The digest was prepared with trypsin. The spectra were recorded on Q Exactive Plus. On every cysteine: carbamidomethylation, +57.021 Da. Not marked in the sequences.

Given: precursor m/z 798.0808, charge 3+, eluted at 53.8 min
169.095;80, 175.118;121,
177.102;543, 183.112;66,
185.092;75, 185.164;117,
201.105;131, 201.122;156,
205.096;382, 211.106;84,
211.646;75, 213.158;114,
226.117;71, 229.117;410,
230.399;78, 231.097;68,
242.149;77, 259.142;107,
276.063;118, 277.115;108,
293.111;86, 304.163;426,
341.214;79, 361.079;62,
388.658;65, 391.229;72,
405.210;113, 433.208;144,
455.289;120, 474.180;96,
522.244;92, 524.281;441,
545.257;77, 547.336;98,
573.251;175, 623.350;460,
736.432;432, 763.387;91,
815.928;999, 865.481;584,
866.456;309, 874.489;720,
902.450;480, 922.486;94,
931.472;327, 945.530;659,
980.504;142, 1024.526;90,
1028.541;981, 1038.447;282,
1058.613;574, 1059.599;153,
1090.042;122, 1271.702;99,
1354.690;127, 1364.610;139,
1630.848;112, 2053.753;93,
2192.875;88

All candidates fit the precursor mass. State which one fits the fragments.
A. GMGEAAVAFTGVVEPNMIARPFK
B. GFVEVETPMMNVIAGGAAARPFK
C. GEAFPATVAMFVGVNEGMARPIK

Select B (GFVEVETPMMNVIAGGAAARPFK).

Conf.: very strong
Interpreted peaks:
- 177.102: a2
- 205.096: b2
- 242.149: int IAG
- 304.163: b3
- 341.214: int VIAG
- 391.229: y3
- 405.210: a4
- 433.208: b4
- 474.180: int PMMN
- 547.336: y4
- 573.251: int PMMNV
- 815.928: y16^2
- 866.456: y17^2
- 874.489: y9
- 945.530: y10
- 980.504: y19^2
- 1058.613: y11
- 1271.702: y13
- 1630.848: y16
Another precursor seems to contribute: CDPTWHGIAPSAAYEIVFTTR, 3+, precursor 798.05. Ions: y1 175.118, b2 276.063, y4 524.281, y5 623.350, y6 736.432, y8 1028.541, b9 1038.447, y12 1354.690